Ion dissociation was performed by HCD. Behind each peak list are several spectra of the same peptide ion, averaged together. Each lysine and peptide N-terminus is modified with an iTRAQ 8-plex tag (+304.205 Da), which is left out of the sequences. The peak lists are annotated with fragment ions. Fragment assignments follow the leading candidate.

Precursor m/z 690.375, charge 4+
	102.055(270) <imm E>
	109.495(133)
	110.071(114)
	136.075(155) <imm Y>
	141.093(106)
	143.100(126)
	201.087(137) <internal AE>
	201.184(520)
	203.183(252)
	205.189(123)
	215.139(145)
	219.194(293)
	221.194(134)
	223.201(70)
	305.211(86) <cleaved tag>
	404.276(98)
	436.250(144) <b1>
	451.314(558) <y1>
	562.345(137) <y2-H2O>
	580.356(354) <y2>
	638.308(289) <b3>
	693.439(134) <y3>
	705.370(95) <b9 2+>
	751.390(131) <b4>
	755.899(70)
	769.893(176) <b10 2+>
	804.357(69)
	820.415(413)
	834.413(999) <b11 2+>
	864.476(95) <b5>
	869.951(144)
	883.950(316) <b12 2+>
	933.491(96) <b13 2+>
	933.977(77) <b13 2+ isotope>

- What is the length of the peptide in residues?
  18 residues.

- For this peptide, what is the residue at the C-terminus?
  That is lysine (K).

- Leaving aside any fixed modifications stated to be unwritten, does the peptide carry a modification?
  No modification to report.

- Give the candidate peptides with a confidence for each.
  * MSDLIYRPEEEVVAELEK 99%

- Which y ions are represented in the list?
  y1, y2 and y3.